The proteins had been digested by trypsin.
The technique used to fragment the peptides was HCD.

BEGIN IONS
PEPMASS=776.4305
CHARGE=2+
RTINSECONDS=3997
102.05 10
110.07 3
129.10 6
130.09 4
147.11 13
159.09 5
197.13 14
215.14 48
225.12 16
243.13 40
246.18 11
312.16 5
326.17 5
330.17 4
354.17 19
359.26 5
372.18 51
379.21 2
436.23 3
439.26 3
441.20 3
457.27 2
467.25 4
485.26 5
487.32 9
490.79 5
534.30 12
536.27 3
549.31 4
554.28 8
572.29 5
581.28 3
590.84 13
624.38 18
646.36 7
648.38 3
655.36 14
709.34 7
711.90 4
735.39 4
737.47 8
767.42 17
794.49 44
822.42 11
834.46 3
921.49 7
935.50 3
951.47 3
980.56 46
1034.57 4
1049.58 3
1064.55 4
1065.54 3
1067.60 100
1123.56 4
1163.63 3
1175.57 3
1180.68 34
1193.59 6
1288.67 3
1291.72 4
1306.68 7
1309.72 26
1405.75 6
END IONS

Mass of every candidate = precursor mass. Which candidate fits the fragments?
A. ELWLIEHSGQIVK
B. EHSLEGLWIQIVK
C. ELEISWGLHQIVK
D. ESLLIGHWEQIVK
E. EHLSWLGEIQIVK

C, ELEISWGLHQIVK.

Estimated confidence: near certain
Annotated peaks:
102.05  a(1)+
110.07  immonium H
129.10  y(1)-H2O+
130.09  y(1)-NH3+
147.11  y(1)+
159.09  immonium W
215.14  a(2)+
225.12  b(2)-H2O+
243.13  b(2)+
246.18  y(2)+
312.16  int EIS-H2O
330.17  int EIS
354.17  b(3)-H2O+
359.26  y(3)+
372.18  b(3)+
379.21  int LHQ
436.23  int GLHQ
457.27  a(4)+
467.25  b(4)-H2O+
485.26  b(4)+
487.32  y(4)+
490.79  y(8)++
534.30  y(9)++
554.28  b(5)-H2O+
572.29  b(5)+
590.84  y(10)++
624.38  y(5)+
646.36  y(11)-H2O++
655.36  y(11)++
711.90  y(12)++
737.47  y(6)+
767.42  prec-H2O++
794.49  y(7)+
980.56  y(8)+
1049.58  y(9)-H2O+
1065.54  b(9)+
1067.60  y(9)+
1180.68  y(10)+
1193.59  b(10)+
1288.67  b(11)-H2O+
1291.72  y(11)-H2O+
1306.68  b(11)+
1309.72  y(11)+
1405.75  b(12)+